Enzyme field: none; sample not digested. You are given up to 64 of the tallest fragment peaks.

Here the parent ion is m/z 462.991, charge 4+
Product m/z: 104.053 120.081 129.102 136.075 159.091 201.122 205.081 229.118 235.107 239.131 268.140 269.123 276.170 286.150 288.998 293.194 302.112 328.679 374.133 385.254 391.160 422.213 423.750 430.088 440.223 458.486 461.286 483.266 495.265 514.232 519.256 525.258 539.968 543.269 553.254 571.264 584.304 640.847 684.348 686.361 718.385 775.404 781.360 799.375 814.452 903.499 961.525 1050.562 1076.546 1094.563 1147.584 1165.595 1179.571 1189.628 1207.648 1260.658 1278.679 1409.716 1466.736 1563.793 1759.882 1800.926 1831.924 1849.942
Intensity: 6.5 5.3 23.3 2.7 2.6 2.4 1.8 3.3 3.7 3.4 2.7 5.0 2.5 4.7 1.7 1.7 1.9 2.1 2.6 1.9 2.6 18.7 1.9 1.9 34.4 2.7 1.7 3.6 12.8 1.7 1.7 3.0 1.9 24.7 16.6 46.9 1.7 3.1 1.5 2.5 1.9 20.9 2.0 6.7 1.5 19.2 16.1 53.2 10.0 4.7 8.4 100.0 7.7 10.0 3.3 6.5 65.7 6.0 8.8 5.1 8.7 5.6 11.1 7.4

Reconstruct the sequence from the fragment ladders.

Given a precursor m/z of 462.991 and a charge of 4+, the neutral mass equals 1847.935 Da.

y ladder as read from the C-terminus, with water plus a proton (19.018) as the base:
y? 205.081: +186.063 = possibly W, or A + D, or E + G
y? 391.160: +186.079 = W
y? 519.256: +128.096 = K
y? 718.385: +199.129 = possibly A + K
y? 775.404: +57.019 = G
y? 903.499: +128.095 = K
y? 1050.562: +147.063 = F
y? 1165.595: +115.033 = D
y? 1278.679: +113.084 = L/I
y? 1409.716: +131.037 = M
y? 1466.736: +57.020 = G
y? 1563.793: +97.057 = P
The whole peptide (MH+) lies 285.15 above the last y ion, matching possibly E + R, or V + W

b ladder, read from the N-terminal end, beginning with a proton (1.007):
b2 286.150: +285.143 = possibly E + R, or V + W
b4 440.223: +154.073 = possibly G + P
b5 571.264: +131.041 = M
b6 684.348: +113.084 = L/I
b7 799.375: +115.027 = D
b? 1759.882: +960.507 = an open gap
How far from the last b ion to MH+ minus water? 71.05 = A

Across the two ladders, b 1759.882 to the complement of y 205.081: 115.01 = D

These singly charged ions give only part of the sequence: (285.143 Da)PGMLDFKG(199.129 Da)KWDA. Leu and Ile weigh the same, so both are written L.

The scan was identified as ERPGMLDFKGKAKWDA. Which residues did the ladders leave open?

285.143 = ER (calculated 285.144)
199.129 = KA (calculated 199.132)
Peptide mass: 1847.935 Da (calculated).

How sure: high
Explained peaks: 104.053 -> imm. M, 120.081 -> imm. F, 159.091 -> imm. W, 201.122 -> internal LD-CO, 205.081 -> y2, 229.118 -> internal LD, 268.140 -> b2-H2O, 269.123 -> b2-NH3, 276.170 -> internal FK, 286.150 -> b2, 302.112 -> internal WD, 385.254 -> internal KGKA, 391.160 -> y3, 422.213 -> b4-H2O, 440.223 -> b4, 458.486 -> parent-H2O(4+), 461.286 -> internal FKGK, 514.232 -> internal PGMLD, 519.256 -> y4, 543.269 -> a5, 553.254 -> b5-H2O, 571.264 -> b5, 684.348 -> b6, 718.385 -> y6, 775.404 -> y7, 781.360 -> b7-H2O, 799.375 -> b7, 903.499 -> y8, 1050.562 -> y9, 1147.584 -> y10-H2O, 1165.595 -> y10, 1260.658 -> y11-H2O, 1278.679 -> y11, 1409.716 -> y12, 1466.736 -> y13, 1563.793 -> y14, 1759.882 -> b15